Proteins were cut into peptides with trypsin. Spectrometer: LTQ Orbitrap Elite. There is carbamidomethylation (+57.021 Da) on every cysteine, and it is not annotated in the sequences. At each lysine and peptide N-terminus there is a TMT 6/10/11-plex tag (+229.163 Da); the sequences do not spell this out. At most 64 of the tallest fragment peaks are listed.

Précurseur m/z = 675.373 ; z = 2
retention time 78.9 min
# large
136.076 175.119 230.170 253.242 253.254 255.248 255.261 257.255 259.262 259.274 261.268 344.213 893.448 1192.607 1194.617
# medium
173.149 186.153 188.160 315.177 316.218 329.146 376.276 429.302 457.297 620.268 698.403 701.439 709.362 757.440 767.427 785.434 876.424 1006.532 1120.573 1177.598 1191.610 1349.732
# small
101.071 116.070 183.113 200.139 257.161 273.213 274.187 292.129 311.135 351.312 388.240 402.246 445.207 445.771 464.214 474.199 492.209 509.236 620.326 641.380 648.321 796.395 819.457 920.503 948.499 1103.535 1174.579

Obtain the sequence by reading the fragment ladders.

The neutral mass is 1348.731 Da for the 2+ precursor at m/z 675.373.

y-ion ladder, read starting at the C-terminus, from H2O plus a proton (19.018):
y1 175.119: +156.101 = R
y2 274.187: +99.068 = V
y3 402.246: +128.059 = Q
y ion 709.362: +307.116 = perhaps C(+57.02) + F (order unknown)
y ion 796.395: +87.033 = S
y ion 893.448: +97.053 = P
y ion 1006.532: +113.084 = L/I
Remainder from the last y ion to MH+: 343.21 = N with the terminal +229.16

The b series goes from the N-terminus, and its starting value is a proton (1.007):
b1 344.213: +343.206 = N with the terminal +229.16
b2 457.297: +113.084 = L/I
b4 641.380: +184.083 = perhaps P + S (order unknown)
b5 698.403: +57.023 = G
b6 785.434: +87.031 = S
b7 948.499: +163.065 = Y
From the final b ion to the whole peptide (MH+ minus water): 383.23 = residues not identified by this step

The sequence assigned to this spectrum is NLPSGSYQVR, and its computed mass is 1348.730 Da. Note that the steps do not separate L from I.

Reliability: confident, 99%
Labelled peaks:
101.071 imm Q
136.076 imm Y
175.119 y1
230.170 intact tag
257.161 y2-NH3
274.187 y2
316.218 a1
329.146 internal-PSGS
344.213 b1
402.246 y3
429.302 a2
457.297 b2
492.209 internal-PSGSY
620.268 internal-PSGSYQ
641.380 b4
698.403 b5
709.362 y6
757.440 a6
767.427 b6-H2O
785.434 b6
796.395 y7
876.424 y8-NH3
893.448 y8
920.503 a7
948.499 b7
1006.532 y9
1349.732 precursor